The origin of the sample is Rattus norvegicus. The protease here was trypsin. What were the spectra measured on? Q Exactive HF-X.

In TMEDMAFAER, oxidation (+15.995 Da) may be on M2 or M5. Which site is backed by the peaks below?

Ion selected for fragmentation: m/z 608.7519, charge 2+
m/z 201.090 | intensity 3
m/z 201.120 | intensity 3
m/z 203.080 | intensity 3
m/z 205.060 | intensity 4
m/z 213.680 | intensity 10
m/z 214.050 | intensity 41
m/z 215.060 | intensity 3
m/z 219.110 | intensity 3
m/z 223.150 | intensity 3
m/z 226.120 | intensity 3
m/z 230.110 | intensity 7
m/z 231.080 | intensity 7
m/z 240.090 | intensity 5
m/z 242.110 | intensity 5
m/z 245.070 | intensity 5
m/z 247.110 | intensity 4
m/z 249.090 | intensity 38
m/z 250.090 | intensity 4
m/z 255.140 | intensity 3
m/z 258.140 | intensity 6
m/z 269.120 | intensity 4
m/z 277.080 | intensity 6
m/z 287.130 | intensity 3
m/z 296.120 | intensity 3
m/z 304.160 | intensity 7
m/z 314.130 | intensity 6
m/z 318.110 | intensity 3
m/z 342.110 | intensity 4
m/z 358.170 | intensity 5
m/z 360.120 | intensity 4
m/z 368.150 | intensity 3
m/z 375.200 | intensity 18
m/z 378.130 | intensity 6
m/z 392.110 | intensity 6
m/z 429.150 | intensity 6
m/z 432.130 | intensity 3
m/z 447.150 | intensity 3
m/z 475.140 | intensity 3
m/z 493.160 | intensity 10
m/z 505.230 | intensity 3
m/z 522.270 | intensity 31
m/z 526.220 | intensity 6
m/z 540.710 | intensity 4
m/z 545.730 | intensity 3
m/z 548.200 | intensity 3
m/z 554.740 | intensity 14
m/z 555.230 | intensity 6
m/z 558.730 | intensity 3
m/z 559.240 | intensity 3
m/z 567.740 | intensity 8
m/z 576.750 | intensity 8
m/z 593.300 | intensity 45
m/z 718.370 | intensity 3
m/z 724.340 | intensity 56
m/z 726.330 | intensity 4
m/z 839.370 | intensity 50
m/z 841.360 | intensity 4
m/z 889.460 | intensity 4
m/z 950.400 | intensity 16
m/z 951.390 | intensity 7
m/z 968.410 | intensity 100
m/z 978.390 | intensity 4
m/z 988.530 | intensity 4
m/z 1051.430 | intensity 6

The assignment to M2 agrees with y6 at 724.340, y7 at 839.370 and y8 at 968.410, while the assignment to M5 does not. The location is M2: TM[Oxidation]EDMAFAER.

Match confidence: 0.99
Fragment annotation: {"219.110": "internal-AF", "231.080": "b2-18", "249.090": "b2", "287.130": "y2-17", "304.160": "y2", "318.110": "internal-DMA", "358.170": "y3-17", "360.120": "b3-18", "375.200": "y3", "378.130": "b3", "392.110": "internal-M[Oxidation]ED", "447.150": "internal-EDMA", "475.140": "b4-18", "493.160": "b4", "522.270": "y4", "576.750": "precursor-64(2+)", "593.300": "y5", "724.340": "y6", "839.370": "y7", "950.400": "y8-18", "951.390": "y8-17", "968.410": "y8", "978.390": "b9-64"}